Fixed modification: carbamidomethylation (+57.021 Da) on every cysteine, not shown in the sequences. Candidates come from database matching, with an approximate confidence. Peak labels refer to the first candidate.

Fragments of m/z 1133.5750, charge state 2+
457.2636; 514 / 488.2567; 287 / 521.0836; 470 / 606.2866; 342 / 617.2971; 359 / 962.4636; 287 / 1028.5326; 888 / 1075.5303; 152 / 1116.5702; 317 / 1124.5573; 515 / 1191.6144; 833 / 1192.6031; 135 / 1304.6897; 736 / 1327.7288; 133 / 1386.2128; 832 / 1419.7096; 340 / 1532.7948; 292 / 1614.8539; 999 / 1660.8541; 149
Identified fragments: y5 = 488.2567; y6 +E = 617.2971; y10 = 1028.5326; y11 +Y = 1191.6144; y12 +I = 1304.6897; y13 +D = 1419.7096; y14 +L = 1532.7948; y15 +Q = 1660.8541; b6 = 606.2866; b9 +QLD = 962.4636; b10 +I = 1075.5303; p-H2O++ = 1124.5573
Call: KAYGADQLDIYGQLIEAGQGR
Assignment confidence: highly likely, 90%
Other possibilities: none found
Modifications: none
Elemental formula: C99H156N28O33
Calculated mass: 2265.1390 Da
Bond coverage: 8 of 20
Protein: Alpha-2-macroglobulin (yfhM, Q88QC4)
Order not fixed by the main ion series: K1-D6, G12-I15, A17-R21

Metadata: The sample analysed here came from Pseudomonas putida KT2440. Protein digestion was performed with trypsin. Instrument: LTQ Orbitrap XL.